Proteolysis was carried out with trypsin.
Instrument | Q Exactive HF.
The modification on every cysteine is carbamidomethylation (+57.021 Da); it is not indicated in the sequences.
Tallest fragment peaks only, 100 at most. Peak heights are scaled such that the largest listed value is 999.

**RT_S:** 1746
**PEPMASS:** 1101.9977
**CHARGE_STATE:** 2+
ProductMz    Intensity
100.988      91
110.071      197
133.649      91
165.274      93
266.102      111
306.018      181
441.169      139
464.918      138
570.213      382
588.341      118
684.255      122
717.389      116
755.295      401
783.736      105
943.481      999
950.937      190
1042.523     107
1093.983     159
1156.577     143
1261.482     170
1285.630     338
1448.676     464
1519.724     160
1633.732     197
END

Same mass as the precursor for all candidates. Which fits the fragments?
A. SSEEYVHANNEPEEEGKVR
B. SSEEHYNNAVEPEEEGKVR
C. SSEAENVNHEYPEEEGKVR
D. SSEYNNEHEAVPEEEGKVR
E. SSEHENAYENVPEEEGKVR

Choose E, SSEHENAYENVPEEEGKVR. A count of matched b and y ions gives 3 for A, 4 for B, 3 for C, 3 for D and 11 for E.

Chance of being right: 99%
Labelled peaks: 110.071 = immonium H; 441.169 = b4; 570.213 = b5; 588.341 = y5; 684.255 = b6; 717.389 = y6; 755.295 = b7; 943.481 = y8; 1156.577 = y10; 1285.630 = y11; 1448.676 = y12; 1519.724 = y13